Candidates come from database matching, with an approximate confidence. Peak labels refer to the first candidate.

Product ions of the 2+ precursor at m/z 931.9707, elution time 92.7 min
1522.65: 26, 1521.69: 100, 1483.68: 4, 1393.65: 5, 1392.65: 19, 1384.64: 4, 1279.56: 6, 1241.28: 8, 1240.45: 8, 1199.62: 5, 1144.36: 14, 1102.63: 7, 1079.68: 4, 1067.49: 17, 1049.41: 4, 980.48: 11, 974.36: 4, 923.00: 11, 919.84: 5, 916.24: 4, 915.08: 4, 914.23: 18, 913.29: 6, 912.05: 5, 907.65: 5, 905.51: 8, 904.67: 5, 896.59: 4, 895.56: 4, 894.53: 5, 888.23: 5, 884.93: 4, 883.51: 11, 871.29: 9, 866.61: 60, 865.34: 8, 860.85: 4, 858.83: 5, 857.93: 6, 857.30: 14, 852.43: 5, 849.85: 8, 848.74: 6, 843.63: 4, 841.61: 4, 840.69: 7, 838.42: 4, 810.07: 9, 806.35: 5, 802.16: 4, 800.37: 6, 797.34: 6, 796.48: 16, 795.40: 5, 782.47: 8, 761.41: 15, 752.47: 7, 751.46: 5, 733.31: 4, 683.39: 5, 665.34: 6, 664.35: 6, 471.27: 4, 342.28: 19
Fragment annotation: 342.28 [y3 +PIL] | 471.27 [y4 +E] | 796.48 [y7 +PDL] | 883.51 [y8 +S] | 1199.62 [y11 +STQ] | 664.35 [b6] | 751.46 [b7 +S] | 852.43 [b8 +T] | 980.48 [b9 +Q] | 1067.49 [b10 +S] | 1279.56 [b12 +PD] | 1392.65 [b13 +L] | 1521.69 [b14 +E] | 761.41 [b14^2+] | 810.07 [b15^2+ +P] | 866.61 [b16^2+ +I] | 733.31 [b7-H2O] | 1049.41 [b10-H2O] | 923.00 [precursor-H2O^2+] | 797.34 [y7 13C] | 1393.65 [b13 13C] | 1522.65 [b14 13C]
Candidate: GC(cam)VHPISTQSPDLEPIL (secure)
Modified residues: carbamidomethylation on C2
Formula: C81H131N21O27S
Source protein: Kininogen-1 (KNG1, P01042)
Residues: 144-160
Taxon: Homo sapiens
Stretches of unproven order: G1-I6, P11-D12

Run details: Sample: Homo sapiens. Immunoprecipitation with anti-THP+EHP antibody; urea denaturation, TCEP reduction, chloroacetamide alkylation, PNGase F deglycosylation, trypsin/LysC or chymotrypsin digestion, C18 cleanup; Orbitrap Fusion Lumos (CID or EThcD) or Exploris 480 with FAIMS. Sample conditions: method: Orbitrap Fusion Lumos, chymotrypsin digest, CID. Enzymatic digestion was performed using chymotrypsin. How were the ions fragmented? By CID. Fragment tolerance: 0.5 m/z.